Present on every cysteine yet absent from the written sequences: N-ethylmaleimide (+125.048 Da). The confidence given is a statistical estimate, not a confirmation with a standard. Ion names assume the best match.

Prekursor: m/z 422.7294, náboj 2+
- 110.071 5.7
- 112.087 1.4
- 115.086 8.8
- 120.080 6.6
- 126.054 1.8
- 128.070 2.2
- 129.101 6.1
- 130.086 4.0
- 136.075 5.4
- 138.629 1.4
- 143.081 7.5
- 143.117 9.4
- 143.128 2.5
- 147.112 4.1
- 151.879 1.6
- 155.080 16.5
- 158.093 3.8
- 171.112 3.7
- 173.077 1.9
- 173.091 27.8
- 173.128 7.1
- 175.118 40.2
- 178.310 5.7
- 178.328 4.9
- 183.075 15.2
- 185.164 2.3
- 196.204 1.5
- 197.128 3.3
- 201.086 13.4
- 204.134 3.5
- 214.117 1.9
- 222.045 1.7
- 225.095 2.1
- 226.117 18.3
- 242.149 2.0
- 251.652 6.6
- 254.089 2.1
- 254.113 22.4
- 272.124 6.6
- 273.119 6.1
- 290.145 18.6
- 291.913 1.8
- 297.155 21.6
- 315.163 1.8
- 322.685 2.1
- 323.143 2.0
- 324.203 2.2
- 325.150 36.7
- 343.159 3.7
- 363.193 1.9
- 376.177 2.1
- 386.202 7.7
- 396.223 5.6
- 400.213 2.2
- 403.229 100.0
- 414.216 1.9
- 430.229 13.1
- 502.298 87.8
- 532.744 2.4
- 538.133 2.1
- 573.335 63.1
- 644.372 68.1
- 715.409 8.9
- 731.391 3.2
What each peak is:
175.118 y1 +R
290.145 y2 +D
403.229 y3 +L
502.298 y4 +V
251.652 y4²⁺
573.335 y5 +A
644.372 y6 +A
322.685 y6²⁺
715.409 y7 +A
201.086 b2 +EA
272.124 b3 +A
343.159 b4 +A
158.093 y1-NH3
273.119 y2-NH3
386.202 y3-NH3
183.075 b2-H2O
254.113 b3-H2O
325.150 b4-H2O
173.091 a2
315.163 a4
414.216 parent-NH3²⁺
115.086 internal AA-CO
143.081 internal AA
143.117 internal AV-CO
171.112 internal AV
214.117 internal AAA
242.149 internal AAV
112.087 immonium R-NH3
Candidates, best first: {"EAAAVLDR": "99%"}
Monoisotopic mass: 843.4450 Da
Error: -0.9 ppm
Measured neutral mass: 843.444 Da
Order not shown by the fragments: none

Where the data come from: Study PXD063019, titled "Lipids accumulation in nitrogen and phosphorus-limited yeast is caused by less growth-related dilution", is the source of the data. Organisms in this study: Yarrowia lipolytica and Rhodotorula toruloides. Sample conditions: strain: IFO0880; material: cells; method: label-free data-dependent acquisition, Orbitrap Fusion Lumos. Protein digestion was performed with trypsin. Fragmented using HCD.